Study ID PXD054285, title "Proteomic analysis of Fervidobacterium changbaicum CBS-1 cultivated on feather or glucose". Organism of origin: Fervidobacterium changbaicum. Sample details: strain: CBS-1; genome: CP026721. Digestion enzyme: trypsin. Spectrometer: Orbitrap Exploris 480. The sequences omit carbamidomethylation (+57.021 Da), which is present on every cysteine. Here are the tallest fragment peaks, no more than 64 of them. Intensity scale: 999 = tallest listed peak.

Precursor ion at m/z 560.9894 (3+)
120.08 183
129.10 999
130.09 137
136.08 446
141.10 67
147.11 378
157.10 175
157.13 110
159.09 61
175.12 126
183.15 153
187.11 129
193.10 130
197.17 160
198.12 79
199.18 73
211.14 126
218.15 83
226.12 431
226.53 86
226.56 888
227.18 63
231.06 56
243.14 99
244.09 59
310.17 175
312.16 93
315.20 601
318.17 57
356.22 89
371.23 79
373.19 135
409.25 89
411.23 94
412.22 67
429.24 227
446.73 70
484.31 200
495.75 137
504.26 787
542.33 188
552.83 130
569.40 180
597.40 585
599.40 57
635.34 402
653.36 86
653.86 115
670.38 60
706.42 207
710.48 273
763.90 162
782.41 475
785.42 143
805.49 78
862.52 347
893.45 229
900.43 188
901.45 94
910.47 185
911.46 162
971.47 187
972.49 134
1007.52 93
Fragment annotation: 129.10 [y1-H2O] | 130.09 [y1-NH3] | 147.11 [y1] | 218.15 [y2] | 315.20 [y3] | 356.22 [int. IEL] | 371.23 [b3] | 412.22 [y4-NH3] | 429.24 [y4] | 484.31 [b4] | 542.33 [y5] | 569.40 [a5] | 597.40 [b5] | 653.36 [y6-NH3] | 670.38 [y6] | 710.48 [b6] | 785.42 [y7] | 900.43 [y8] | 971.47 [y9]
First choice: KIELIIADDQLNPAK
Probability correct: 99%
PTMs: none
Molecular formula: C75H129N19O24
Theoretical neutral mass: 1679.9458 Da
Precursor error: +0.3 ppm
Matched intensity: 37%
Bonds covered: 12 of 14
Source protein: ABC transporter substrate-binding protein (CBS1_09900, A0ABX5QUR6)
Position in protein: 68-82
Species: Fervidobacterium changbaicum
Measured neutral mass: 1679.946 Da
Order not shown by the fragments: K1-E3
Likely also present: LPQFPEVYK (2+), giving 211.14 [b2] | 310.17 [y2] | 409.25 [y3] | 635.34 [y5] | 782.41 [y6] | 910.47 [y7] | 1007.52 [y8]